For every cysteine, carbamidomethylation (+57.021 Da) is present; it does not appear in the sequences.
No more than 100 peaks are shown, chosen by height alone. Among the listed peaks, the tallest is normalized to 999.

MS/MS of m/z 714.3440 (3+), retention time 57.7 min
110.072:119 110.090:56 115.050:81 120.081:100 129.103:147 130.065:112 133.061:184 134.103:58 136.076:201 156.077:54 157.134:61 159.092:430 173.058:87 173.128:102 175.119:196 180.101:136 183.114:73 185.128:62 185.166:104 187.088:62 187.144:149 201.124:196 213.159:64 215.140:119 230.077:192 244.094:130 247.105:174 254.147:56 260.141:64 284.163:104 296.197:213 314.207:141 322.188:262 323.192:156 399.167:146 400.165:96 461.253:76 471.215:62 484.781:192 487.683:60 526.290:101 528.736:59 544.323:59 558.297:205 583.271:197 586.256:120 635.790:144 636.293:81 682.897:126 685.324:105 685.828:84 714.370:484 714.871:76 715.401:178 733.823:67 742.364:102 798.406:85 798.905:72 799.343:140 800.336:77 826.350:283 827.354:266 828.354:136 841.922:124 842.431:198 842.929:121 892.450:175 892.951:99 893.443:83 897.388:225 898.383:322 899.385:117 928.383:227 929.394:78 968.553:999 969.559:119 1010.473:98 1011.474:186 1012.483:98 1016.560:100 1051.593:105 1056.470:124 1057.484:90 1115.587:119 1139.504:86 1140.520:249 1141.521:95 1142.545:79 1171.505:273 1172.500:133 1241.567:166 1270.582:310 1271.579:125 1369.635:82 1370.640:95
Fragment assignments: 175.12 (y1), 583.27 (y4), 799.34 (y6), 928.38 (y7), 1056.47 (y8), 528.74 (y8^2), 1171.51 (y9), 586.26 (y9^2), 1270.58 (y10), 635.79 (y10^2), 1369.64 (y11), 685.32 (y11^2), 798.41 (y13^2), 841.92 (y14^2), 892.45 (y15^2), 115.05 (b2), 230.08 (b3), 296.20 (int SLL-H2O), 314.21 (int SLL), 136.08 (Y immonium), 636.29 (y10^2 M+1), 685.83 (y11^2 M+1), 798.91 (y13^2 M+1), 892.95 (y15^2 M+1), 929.39 (y7 M+1), 1172.50 (y9 M+1), 1271.58 (y10 M+1), 1370.64 (y11 M+1)
Possible sequences:
- GGDQTSLLVVDKETDNMYR (near certain)
Molecular formula: C89H145N25O34S; Calculated mass: 2140.0106 Da; Precursor mass error: -0.2 ppm; Explained intensity: 29%; Bonds covered: 13 of 18; Precursor neutral mass: 2140.010 Da; Residues the ladder does not order: T14-D15, N16-Y18

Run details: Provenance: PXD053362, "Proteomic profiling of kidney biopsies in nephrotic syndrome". Sample from Homo sapiens. Cleavage enzyme: trypsin. How were the spectra acquired? On Orbitrap Exploris 480, using HCD.